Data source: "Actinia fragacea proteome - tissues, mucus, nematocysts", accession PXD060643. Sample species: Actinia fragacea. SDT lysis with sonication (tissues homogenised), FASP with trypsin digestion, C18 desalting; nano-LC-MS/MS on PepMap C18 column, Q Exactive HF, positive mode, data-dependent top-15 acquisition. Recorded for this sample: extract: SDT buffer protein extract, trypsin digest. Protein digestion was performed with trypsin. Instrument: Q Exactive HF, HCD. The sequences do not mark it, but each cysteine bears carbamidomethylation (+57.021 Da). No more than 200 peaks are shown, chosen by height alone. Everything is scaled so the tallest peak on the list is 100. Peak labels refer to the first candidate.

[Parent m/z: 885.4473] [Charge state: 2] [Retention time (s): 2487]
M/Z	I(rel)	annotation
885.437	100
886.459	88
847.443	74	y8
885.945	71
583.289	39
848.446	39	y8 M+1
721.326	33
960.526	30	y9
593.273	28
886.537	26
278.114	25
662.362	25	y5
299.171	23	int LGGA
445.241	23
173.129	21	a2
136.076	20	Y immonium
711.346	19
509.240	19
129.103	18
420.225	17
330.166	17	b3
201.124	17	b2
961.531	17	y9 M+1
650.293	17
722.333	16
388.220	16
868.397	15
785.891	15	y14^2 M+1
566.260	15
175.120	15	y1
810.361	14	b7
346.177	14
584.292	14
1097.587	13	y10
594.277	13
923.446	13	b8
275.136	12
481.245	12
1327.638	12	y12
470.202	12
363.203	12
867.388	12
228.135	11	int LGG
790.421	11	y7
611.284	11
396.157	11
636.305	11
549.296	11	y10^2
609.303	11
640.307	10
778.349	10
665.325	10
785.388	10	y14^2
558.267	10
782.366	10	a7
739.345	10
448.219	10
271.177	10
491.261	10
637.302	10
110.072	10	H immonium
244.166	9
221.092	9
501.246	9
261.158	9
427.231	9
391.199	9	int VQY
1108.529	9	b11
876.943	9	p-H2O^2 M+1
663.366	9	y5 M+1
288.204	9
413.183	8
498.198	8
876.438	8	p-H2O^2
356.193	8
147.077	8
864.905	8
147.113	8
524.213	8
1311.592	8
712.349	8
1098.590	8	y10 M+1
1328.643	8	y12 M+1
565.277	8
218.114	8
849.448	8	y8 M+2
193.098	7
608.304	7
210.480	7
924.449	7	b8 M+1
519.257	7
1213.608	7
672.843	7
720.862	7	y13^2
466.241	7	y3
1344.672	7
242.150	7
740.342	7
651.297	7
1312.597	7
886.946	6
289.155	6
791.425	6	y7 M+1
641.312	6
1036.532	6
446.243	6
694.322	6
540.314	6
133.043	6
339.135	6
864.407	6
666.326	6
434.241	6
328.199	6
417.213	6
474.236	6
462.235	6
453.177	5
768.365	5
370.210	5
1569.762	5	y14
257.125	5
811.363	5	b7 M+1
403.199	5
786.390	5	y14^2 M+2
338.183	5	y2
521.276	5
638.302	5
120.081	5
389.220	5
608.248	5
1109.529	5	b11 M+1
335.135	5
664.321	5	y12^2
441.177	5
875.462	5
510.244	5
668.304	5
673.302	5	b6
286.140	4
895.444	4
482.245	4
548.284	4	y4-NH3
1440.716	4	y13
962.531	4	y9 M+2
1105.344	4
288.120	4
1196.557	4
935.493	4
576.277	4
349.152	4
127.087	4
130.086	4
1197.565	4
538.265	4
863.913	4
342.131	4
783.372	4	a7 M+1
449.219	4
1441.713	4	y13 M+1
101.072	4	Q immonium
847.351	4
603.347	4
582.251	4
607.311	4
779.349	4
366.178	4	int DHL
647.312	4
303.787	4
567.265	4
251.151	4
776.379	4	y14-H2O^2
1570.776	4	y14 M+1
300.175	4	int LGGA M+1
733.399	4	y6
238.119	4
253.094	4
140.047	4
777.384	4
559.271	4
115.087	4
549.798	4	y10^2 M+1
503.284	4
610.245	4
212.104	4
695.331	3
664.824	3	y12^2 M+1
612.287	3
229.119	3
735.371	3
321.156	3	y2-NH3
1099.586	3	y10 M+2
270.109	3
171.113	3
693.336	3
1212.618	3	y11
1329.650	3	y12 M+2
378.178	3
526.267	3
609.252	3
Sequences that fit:
- TVELDDHLGGAPVQYR [confident]
Mods: none
Elemental formula: C77H120N22O26
Calculated mass: 1768.8744 Da
Explained intensity: 31%
Bonds covered: 13 of 15
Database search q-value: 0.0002
Observed mass: 1768.880 Da